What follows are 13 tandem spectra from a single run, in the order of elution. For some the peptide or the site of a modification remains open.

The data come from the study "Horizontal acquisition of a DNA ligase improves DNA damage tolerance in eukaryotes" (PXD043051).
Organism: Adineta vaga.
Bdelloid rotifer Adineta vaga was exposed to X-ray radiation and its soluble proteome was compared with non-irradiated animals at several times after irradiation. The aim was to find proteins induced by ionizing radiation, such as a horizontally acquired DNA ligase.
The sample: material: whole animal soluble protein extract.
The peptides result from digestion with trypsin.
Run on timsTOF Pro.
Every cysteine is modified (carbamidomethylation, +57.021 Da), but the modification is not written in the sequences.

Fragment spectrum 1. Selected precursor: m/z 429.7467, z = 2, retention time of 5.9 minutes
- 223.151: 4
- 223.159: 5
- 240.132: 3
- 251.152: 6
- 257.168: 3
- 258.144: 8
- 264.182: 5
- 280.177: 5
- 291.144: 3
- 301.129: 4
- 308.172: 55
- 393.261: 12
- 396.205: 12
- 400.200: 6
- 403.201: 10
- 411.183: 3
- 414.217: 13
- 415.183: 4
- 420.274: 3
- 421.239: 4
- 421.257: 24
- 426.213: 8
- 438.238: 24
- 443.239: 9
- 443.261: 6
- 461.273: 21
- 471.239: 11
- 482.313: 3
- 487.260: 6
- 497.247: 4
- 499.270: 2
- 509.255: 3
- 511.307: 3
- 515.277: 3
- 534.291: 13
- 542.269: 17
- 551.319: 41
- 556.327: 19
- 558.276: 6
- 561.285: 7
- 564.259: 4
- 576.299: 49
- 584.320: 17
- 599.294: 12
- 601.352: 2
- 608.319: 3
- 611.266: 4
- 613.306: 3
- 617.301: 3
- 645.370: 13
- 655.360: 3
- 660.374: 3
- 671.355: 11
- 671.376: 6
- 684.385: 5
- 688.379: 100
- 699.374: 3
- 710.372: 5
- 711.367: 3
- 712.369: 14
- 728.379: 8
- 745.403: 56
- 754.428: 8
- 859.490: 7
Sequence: LGHLYQK
Est. probability: 99%
Chemical formula: C40H63N11O10 | Share of listed intensity explained: 60% | Bonds covered: 5 of 6 | Order not shown by the fragments: Q6-K7
Ions assigned: 438.238 y3 +YQK, 551.319 y4 +L, 688.379 y5 +H, 745.403 y6 +G, 308.172 b3 +LGH, 421.257 b4 +L, 584.320 b5 +Y, 258.144 y2-NH3, 534.291 y4-NH3, 671.355 y5-NH3, 728.379 y6-NH3, 280.177 a3, 393.261 a4, 556.327 a5, 421.239 prec-NH3^2, 251.152 HL internal, 414.217 HLY internal, 471.239 GHLY internal, 542.269 HLYQ internal

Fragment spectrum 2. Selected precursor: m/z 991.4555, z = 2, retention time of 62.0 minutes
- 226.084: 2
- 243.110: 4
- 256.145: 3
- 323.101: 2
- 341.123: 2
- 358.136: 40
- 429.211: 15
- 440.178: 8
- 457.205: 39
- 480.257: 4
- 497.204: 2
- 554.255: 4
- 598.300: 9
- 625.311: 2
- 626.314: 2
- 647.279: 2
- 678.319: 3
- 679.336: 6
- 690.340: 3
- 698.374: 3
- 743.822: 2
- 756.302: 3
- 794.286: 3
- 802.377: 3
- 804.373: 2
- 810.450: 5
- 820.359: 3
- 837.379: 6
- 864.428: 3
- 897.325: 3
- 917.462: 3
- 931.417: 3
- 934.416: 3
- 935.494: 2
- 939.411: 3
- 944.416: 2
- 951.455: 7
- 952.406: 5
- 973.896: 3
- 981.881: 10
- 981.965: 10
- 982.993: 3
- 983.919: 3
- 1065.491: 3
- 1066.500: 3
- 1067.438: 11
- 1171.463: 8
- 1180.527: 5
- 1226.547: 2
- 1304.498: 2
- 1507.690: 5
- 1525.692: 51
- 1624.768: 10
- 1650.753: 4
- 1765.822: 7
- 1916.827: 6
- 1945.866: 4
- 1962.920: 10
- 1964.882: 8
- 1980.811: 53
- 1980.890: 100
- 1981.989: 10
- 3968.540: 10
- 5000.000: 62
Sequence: NQDVPFTIDDNQDGTFR
Est. probability: 99%
Chemical formula: C84H124N24O32 | Share of listed intensity explained: 35% | Bonds covered: 10 of 16 | Order not shown by the fragments: F6-T7, N11-D13, G14-R17
Ions assigned: 480.257 y4, 837.379 y7 +NQD, 952.406 y8 +D, 1067.438 y9 +D, 1180.527 y10 +I, 1525.692 y13 +PFT, 1624.768 y14 +V, 934.416 y16^2 +QD, 243.110 b2 +NQ, 358.136 b3 +D, 457.205 b4 +V, 554.255 b5 +P, 802.377 b7 +FT, 820.359 y7-NH3, 1507.690 y13-H2O, 804.373 y14-NH3^2, 226.084 b2-NH3, 440.178 b4-NH3, 429.211 a4

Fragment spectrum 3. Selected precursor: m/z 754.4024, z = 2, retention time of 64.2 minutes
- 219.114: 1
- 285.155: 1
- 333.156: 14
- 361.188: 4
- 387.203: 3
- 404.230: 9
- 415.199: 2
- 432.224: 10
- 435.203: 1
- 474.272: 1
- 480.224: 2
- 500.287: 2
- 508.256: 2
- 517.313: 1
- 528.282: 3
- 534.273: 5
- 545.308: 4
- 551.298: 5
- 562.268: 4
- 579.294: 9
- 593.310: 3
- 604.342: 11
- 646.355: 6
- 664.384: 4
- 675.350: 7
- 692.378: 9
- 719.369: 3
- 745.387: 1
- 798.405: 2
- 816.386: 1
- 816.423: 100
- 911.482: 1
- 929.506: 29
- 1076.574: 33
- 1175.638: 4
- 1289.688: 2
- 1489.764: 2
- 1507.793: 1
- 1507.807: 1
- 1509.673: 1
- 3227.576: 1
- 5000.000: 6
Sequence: FANVFLPDGTATVR
Est. probability: 99%
Chemical formula: C69H106N18O20 | Share of listed intensity explained: 85% | Bonds covered: 7 of 13 | Protein: NADP-dependent oxidoreductase domain-containing protein (EDS130_LOCUS34800, A0A815LEW1) | Order not shown by the fragments: F1-A2, G9-R14
Ions assigned: 604.342 y6, 719.369 y7 +D, 816.423 y8 +P, 929.506 y9 +L, 1076.574 y10 +F, 1175.638 y11 +V, 1289.688 y12 +N, 219.114 b2 +FA, 333.156 b3 +N, 432.224 b4 +V, 579.294 b5 +F, 692.378 b6 +L, 798.405 y8-H2O, 415.199 b4-NH3, 562.268 b5-NH3, 675.350 b6-NH3, 404.230 a4, 551.298 a5, 664.384 a6, 745.387 prec-H2O^2, 1507.793 prec, 285.155 ANV internal, 361.188 NVF internal, 474.272 NVFL internal

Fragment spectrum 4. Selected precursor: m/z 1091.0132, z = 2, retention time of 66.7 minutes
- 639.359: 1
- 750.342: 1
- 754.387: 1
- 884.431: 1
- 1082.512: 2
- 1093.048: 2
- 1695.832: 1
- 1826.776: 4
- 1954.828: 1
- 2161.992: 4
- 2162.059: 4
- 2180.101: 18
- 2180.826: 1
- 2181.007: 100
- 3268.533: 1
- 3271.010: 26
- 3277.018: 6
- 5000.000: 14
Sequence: LLQHFDETWNFSCENLK
Est. probability: 90%
Chemical formula: C98H141N25O30S | Share of listed intensity explained: 57% | Bonds covered: 5 of 16 | Order not shown by the fragments: H4-F5, E7-F11, S12-K17
Ions assigned: 750.342 y6, 1826.776 y14, 1954.828 y15 +Q, 639.359 b5, 754.387 b6 +D, 2181.007 prec

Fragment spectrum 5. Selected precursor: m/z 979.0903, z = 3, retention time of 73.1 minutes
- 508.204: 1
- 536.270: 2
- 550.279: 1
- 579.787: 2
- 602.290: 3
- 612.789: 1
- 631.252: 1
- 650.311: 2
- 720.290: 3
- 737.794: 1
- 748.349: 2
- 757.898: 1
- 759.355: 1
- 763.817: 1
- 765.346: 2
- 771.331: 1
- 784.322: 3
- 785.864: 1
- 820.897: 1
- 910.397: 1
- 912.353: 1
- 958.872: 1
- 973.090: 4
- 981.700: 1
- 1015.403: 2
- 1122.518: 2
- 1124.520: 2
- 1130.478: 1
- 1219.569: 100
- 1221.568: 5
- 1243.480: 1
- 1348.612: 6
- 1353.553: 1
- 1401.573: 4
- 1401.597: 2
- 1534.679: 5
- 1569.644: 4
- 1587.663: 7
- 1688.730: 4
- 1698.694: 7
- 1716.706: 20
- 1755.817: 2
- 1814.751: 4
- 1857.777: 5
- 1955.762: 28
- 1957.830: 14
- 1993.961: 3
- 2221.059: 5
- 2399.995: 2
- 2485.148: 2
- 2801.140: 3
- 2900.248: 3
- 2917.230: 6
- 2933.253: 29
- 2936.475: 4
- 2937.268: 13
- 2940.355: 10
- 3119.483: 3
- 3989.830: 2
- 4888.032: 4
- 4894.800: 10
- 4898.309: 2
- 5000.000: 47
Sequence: KPEDWDDEIDGTWEPPM[+15.9949]IDNPEYK
Est. probability: 90%
Chemical formula: C130H183N29O47S | Share of listed intensity explained: 42% | Bonds covered: 9 of 23 | Order not shown by the fragments: K1-D6, D7-E8, I9-T12, P16-I18, P21-K24
Ions assigned: 536.270 y4, 650.311 y5 +N, 765.346 y6 +D, 1122.518 y9 +PM[+15.9949]I, 1219.569 y10 +P, 1348.612 y11 +E, 1534.679 y12 +W, 771.331 b6, 1015.403 b8 +DE, 508.204 b8^2, 1401.573 b12, 1587.663 b13 +W, 1716.706 b14 +E, 2399.995 b20, 1569.644 b13-H2O, 1698.694 b14-H2O, 973.090 prec-H2O^3

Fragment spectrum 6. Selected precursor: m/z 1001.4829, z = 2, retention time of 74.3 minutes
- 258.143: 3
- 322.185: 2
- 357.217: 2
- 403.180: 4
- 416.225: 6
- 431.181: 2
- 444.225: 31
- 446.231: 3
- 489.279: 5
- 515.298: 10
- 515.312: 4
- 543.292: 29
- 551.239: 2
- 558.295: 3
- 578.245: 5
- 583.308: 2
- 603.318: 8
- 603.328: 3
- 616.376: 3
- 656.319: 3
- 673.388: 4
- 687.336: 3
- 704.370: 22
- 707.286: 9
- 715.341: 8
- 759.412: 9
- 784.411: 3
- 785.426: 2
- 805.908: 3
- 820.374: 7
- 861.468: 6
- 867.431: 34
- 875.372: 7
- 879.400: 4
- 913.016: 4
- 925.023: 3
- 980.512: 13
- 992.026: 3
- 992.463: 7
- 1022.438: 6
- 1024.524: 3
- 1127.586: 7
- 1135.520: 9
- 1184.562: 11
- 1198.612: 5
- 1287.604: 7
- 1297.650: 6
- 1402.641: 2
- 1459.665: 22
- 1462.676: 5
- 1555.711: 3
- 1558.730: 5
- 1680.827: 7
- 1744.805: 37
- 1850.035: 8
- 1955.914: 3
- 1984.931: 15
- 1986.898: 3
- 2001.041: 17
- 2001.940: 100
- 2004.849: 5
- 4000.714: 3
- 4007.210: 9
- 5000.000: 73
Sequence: TGVWVGDCFIYTNSLNR
Est. probability: 99%
Chemical formula: C89H132N24O27S | Share of listed intensity explained: 58% | Bonds covered: 11 of 16 | Order not shown by the fragments: T1-V3, S14-R17
Ions assigned: 489.279 y4, 603.318 y5 +N, 704.370 y6 +T, 867.431 y7 +Y, 980.512 y8 +I, 1127.586 y9 +F, 1287.604 y10 +C, 1402.641 y11 +D, 1459.665 y12 +G, 1558.730 y13 +V, 1744.805 y14 +W, 258.143 b3 +TGV, 444.225 b4 +W, 543.292 b5 +V, 715.341 b7 +GD, 875.372 b8 +C, 1022.438 b9 +F, 1135.520 b10 +I, 687.336 y6-NH3, 515.298 a5, 992.463 prec-H2O^2, 2001.940 prec

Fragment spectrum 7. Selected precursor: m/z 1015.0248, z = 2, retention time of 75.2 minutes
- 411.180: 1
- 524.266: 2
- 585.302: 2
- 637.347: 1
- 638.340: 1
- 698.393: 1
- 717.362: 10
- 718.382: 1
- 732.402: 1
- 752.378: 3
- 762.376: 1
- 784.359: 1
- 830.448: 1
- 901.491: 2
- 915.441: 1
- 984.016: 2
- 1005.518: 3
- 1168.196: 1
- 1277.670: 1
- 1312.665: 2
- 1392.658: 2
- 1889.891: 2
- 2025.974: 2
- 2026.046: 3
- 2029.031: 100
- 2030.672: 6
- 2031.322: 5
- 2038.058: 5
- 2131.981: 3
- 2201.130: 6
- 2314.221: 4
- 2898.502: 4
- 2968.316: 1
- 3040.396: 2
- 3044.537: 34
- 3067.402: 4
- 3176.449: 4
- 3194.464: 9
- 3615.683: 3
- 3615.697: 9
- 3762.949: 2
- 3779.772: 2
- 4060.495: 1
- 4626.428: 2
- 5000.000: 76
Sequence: HCILIDYGGVAIPNSPFR
Est. probability: 90%
Chemical formula: C92H141N25O25S | Share of listed intensity explained: 39% | Bonds covered: 9 of 17 | Order not shown by the fragments: H1-I3, G8-V10, P13-N14, S15-R18
Ions assigned: 717.362 y6, 830.448 y7 +I, 901.491 y8 +A, 1277.670 y12, 411.180 b3 +HCI, 524.266 b4 +L, 637.347 b5 +I, 752.378 b6 +D, 915.441 b7 +Y, 1312.665 b12, 762.376 b14^2 +PN, 2029.031 prec

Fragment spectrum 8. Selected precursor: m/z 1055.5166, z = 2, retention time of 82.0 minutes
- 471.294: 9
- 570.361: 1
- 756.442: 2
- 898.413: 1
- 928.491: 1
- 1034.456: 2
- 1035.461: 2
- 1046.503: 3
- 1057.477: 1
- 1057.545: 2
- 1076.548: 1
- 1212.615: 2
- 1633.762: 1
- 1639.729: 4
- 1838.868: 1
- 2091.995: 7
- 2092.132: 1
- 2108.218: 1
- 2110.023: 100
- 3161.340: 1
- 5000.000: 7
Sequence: TGLANMYFHFGDWVPVQK
Est. probability: 90%
Chemical formula: C100H140N24O25S | Share of listed intensity explained: 85% | Bonds covered: 7 of 17 | Order not shown by the fragments: T1-L3, A4-F8, G11-D12, P15-K18
Ions assigned: 471.294 y4, 570.361 y5 +V, 756.442 y6 +W, 928.491 y8 +GD, 1212.615 y10 +HF, 1838.868 y15, 898.413 b8, 1035.461 b9 +H, 1639.729 b14, 1057.545 y9-H2O, 1046.503 prec-H2O^2, 2110.023 prec

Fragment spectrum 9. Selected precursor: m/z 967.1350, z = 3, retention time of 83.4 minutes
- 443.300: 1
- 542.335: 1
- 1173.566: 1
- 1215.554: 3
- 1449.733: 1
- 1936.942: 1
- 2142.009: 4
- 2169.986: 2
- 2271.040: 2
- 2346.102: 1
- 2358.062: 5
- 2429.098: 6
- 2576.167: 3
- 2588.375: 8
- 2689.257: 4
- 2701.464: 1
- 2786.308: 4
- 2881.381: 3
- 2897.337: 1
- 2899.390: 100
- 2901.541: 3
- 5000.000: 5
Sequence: LPLFASTSDDGTCIISHCSVYSDLLK
Est. probability: 90%
Chemical formula: C126H199N31O43S2 | Share of listed intensity explained: 79% | Bonds covered: 7 of 25 | Order not shown by the fragments: S8-K26
Ions assigned: 2169.986 y19, 2271.040 y20 +T, 2358.062 y21 +S, 2429.098 y22 +A, 2576.167 y23 +F, 2689.257 y24 +L, 2786.308 y25 +P, 542.335 b5, 2899.390 prec

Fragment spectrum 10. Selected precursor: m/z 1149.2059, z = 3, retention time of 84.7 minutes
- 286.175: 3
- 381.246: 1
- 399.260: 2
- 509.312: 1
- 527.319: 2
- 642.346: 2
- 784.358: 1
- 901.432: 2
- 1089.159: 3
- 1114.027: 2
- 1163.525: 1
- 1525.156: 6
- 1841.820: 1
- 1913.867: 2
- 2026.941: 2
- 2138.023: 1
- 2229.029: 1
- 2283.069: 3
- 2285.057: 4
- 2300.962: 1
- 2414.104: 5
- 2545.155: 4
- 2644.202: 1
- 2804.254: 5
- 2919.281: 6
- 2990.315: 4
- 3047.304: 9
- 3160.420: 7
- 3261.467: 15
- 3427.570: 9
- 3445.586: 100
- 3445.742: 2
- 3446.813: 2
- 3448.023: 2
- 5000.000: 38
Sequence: ALTLGADCVMMGSLLAGTHEAPGEYYYQDGVR
Est. probability: 90%
Chemical formula: C149H229N39O49S3 | Share of listed intensity explained: 66% | Bonds covered: 11 of 31 | Order not shown by the fragments: A1-L2, G12-A16, G17-R32
Ions assigned: 1841.820 y16, 2283.069 y21, 2414.104 y22 +M, 2545.155 y23 +M, 2644.202 y24 +V, 2804.254 y25 +C, 2919.281 y26 +D, 2990.315 y27 +A, 3160.420 y29 +LG, 3261.467 y30 +T, 286.175 b3 +ALT, 399.260 b4 +L, 527.319 b6 +GA, 642.346 b7 +D, 1163.525 b11, 381.246 b4-H2O, 509.312 b6-H2O, 784.358 b8-H2O, 3445.586 prec

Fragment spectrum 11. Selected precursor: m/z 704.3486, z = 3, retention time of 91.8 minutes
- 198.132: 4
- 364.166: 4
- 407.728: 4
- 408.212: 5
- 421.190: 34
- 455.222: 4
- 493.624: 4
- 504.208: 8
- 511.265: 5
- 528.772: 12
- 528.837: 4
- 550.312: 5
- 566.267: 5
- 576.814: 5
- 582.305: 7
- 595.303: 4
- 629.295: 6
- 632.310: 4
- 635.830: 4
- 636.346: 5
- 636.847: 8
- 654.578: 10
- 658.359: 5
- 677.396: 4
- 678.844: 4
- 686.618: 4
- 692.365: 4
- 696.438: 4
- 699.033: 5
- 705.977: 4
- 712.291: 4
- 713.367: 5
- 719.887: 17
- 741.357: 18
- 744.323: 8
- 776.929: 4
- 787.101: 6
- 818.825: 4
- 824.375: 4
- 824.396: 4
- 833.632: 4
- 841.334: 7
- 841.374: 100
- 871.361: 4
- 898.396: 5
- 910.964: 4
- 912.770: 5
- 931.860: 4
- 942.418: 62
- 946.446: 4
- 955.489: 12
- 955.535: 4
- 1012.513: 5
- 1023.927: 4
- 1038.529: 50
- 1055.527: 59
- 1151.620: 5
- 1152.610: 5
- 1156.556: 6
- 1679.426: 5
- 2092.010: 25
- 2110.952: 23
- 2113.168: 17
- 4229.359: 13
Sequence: DDLLHFTLTITPDDGFYK
Est. probability: 90%
Chemical formula: C98H143N21O31 | Share of listed intensity explained: 47% | Bonds covered: 7 of 17 | Order not shown by the fragments: D1-F6, T7-L8, D14-K18
Ions assigned: 629.295 y5, 744.323 y6 +D, 841.374 y7 +P, 421.190 y7^2, 942.418 y8 +T, 1156.556 y10 +TI, 741.357 b6, 955.489 b8 +TL, 528.772 b9^2 +T, 635.830 b11^2 +IT, 824.396 b7-H2O, 1038.529 b9-H2O, 1151.620 b10-H2O, 713.367 a6

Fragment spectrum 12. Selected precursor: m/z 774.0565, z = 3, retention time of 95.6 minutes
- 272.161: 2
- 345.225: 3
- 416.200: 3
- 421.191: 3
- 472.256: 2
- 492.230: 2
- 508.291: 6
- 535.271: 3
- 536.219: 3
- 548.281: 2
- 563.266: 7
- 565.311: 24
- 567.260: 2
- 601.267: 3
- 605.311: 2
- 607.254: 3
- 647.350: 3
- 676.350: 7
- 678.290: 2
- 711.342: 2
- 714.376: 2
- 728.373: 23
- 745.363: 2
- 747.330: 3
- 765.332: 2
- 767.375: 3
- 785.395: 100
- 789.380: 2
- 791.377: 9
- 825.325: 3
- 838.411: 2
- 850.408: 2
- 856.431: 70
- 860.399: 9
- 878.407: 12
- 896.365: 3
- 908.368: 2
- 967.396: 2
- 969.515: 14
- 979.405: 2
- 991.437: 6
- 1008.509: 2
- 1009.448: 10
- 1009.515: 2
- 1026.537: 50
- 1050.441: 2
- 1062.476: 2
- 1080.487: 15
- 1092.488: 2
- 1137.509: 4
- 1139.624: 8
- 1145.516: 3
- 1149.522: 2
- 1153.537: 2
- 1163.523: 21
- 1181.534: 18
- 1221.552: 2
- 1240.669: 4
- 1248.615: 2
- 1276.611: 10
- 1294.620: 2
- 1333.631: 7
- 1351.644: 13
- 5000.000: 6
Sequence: LAACFLDSMATLGLAGYGYGLR
Est. probability: 50%
Close rivals: LAACFLDSMATLGIAGYGYGLR - 50%
Leucine and isoleucine cannot be told apart here.
Ions assigned (top candidate): 345.225 y3 +GLR, 508.291 y4 +Y, 565.311 y5 +G, 728.373 y6 +Y, 785.395 y7 +G, 856.431 y8 +A, 969.515 y9 +L, 1026.537 y10 +G, 1139.624 y11 +L, 1240.669 y12 +T, 416.200 b4, 563.266 b5 +F, 676.350 b6 +L, 791.377 b7 +D, 878.407 b8 +S, 1009.448 b9 +M, 1080.487 b10 +A, 1181.534 b11 +T, 1294.620 b12 +L, 1351.644 b13 +G, 548.281 y5-NH3, 711.342 y6-NH3, 1009.515 y10-NH3, 647.350 y13-H2O^2, 860.399 b8-H2O, 991.437 b9-H2O, 1062.476 b10-H2O, 1163.523 b11-H2O, 1276.611 b12-H2O, 1333.631 b13-H2O, 535.271 a5, 1153.537 a11, 272.161 TLG internal, 421.191 CFL internal, 492.230 ACFL internal, 536.219 CFLD internal

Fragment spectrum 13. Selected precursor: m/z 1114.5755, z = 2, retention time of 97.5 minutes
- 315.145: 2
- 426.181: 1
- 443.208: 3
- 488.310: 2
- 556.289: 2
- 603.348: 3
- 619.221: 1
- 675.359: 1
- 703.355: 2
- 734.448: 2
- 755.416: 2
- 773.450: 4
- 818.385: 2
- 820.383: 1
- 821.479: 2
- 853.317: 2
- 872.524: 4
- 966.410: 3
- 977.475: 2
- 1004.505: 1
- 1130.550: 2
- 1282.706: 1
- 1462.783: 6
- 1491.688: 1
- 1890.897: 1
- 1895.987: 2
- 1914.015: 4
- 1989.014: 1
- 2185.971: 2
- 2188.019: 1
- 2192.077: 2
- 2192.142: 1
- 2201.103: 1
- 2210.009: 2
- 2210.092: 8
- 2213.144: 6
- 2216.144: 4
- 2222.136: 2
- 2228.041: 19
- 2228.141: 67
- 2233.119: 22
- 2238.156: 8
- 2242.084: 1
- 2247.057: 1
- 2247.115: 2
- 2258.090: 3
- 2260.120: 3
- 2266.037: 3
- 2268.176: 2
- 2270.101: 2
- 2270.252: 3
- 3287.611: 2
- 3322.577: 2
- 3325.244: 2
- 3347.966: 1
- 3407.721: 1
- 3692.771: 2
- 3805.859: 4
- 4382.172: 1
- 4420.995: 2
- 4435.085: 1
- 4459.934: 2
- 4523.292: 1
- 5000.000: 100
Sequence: WQQLFDQFGGSLSFVDLIK
Est. probability: 90%
Chemical formula: C106H154N24O29 | Share of listed intensity explained: 27% | Bonds covered: 9 of 18 | Order not shown by the fragments: W1-Q2, F8-L12, F14-V15, D16-K19
Ions assigned: 488.310 y4, 734.448 y6 +FV, 821.479 y7 +S, 1282.706 y12, 1914.015 y17, 315.145 b2 +WQ, 443.208 b3 +Q, 556.289 b4 +L, 703.355 b5 +F, 818.385 b6 +D, 1895.987 y17-H2O, 426.181 b3-NH3, 675.359 a5, 2228.141 prec